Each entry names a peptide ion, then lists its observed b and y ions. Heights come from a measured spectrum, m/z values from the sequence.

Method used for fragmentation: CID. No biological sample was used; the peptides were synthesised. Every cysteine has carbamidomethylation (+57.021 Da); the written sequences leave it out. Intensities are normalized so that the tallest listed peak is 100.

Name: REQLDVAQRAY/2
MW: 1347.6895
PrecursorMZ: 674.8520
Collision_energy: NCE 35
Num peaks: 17
253.118 2 y2+
286.151 3 b2+
409.219 2 y3+
414.210 3 b3+
527.294 7 b4+
537.278 3 y4+
548.797 42 b9++
608.315 7 y5+
642.321 98 b5+
707.383 100 y6+
741.389 16 b6+
812.426 15 b7+
822.410 7 y7+
935.495 3 y8+
940.485 12 b8+
1063.553 7 y9+
1192.596 5 y10+

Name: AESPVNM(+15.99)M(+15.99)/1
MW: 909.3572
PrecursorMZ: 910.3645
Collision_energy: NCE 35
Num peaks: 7
313.089 3 y2+
427.132 21 y3+
526.200 1 y4+
598.283 4 b6+
623.253 100 y5+
710.285 63 y6+
745.319 22 b7+

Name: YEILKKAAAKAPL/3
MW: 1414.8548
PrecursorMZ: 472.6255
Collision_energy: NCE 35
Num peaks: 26
229.155 15 y2+
285.684 2 y6++
293.113 36 b2+
300.192 6 y3+
321.203 2 y7++
324.192 2 b5++
385.250 7 y8++
388.239 5 b6++
406.197 8 b3+
423.758 8 b7++
428.287 5 y4+
449.298 10 y9++
459.276 3 b8++
499.324 12 y5+
505.840 35 y10++
519.281 2 b4+
558.842 5 b10++
562.382 100 y11++
570.361 13 y6+
594.361 13 b11++
626.903 24 y12++
641.398 10 y7+
642.887 7 b12++
769.493 6 y8+
775.471 5 b6+
897.588 1 y9+

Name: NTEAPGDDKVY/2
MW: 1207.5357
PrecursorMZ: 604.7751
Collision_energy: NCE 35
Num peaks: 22
182.081 8 y1+
216.098 18 b2+
281.150 4 y2+
345.140 10 b3+
397.190 2 y7++
409.245 3 y3+
416.178 30 b4+
464.704 2 b9++
497.230 1 y9++
513.230 5 b5+
514.238 34 b10++
524.271 4 y4+
547.754 4 y10++
570.252 1 b6+
685.279 2 b7+
696.320 2 y6+
793.373 100 y7+
800.306 2 b8+
864.410 29 y8+
928.401 10 b9+
993.452 16 y9+
1027.469 33 b10+

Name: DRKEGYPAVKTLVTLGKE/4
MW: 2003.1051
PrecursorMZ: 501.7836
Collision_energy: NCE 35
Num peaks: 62
148.060 12 y1+
223.634 2 y4++
265.140 2 b4++
272.135 6 b2+
274.158 6 y5++
276.155 9 y2+
282.808 2 b7+++
293.651 4 b5++
306.487 3 b8+++
323.692 11 y6++
333.177 33 y3+
339.510 3 b9+++
363.229 1 y10+++
375.182 44 b6++
380.234 2 y7++
382.208 5 b10+++
386.908 7 y11+++
400.230 17 b3+
415.891 15 b11+++
419.259 100 y12+++
423.709 17 b7++
430.758 11 y8++
446.261 38 y4+
453.586 33 b12+++
459.227 19 b8++
473.613 50 y13+++
486.609 51 b13+++
492.620 93 y14+++
494.806 28 y9++
508.762 31 b9++
520.291 6 b14+++
529.273 14 b4+
535.635 4 y15+++
544.340 10 y10++
547.309 98 y5+
557.986 14 b15+++
572.809 75 b10++
576.993 4 b16+++
578.333 5 y16+++
579.858 15 y11++
586.294 13 b5+
619.691 39 b17+++
623.333 23 b11++
628.385 81 y12++
630.367 18 y17+++
646.377 46 y6+
679.875 23 b12++
709.916 8 y13++
729.409 25 b13++
738.427 2 y14++
749.358 56 b6+
759.461 22 y7+
779.933 11 b14++
802.948 1 y15++
836.475 20 b15++
846.410 1 b7+
860.509 8 y8+
864.986 22 b16++
917.448 2 b8+
988.604 4 y9+
1016.516 9 b9+
1087.672 1 y10+

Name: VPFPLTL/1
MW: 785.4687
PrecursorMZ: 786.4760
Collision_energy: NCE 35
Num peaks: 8
233.150 7 y2+
344.197 7 b3+
441.250 6 b4+
443.286 100 y4+
554.334 28 b5+
590.355 54 y5+
655.381 19 b6+
687.408 30 y6+

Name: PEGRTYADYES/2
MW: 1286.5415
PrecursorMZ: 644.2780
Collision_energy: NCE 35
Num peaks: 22
227.103 2 b2+
235.092 2 y2+
352.672 2 b6++
388.190 2 b7++
398.156 4 y3+
440.225 3 b4+
445.704 24 b8++
513.183 9 y4+
527.235 15 b9++
531.230 2 y9++
541.273 4 b5+
584.220 2 y5+
591.757 100 b10++
704.336 7 b6+
747.283 1 y6+
775.373 14 b7+
848.331 1 y7+
890.400 34 b8+
1053.464 19 b9+
1061.453 8 y9+
1182.506 2 b10+
1190.496 1 y10+

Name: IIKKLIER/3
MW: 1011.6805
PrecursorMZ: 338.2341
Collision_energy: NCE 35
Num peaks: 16
175.119 5 y1+
209.126 2 y3++
227.175 8 b2+
242.186 4 b4++
265.668 4 y4++
298.728 3 b5++
304.162 9 y2+
329.716 7 y5++
355.270 2 b3+
393.763 100 y6++
417.246 9 y3+
450.305 78 y7++
483.365 5 b4+
530.330 8 y4+
596.449 1 b5+
658.425 11 y5+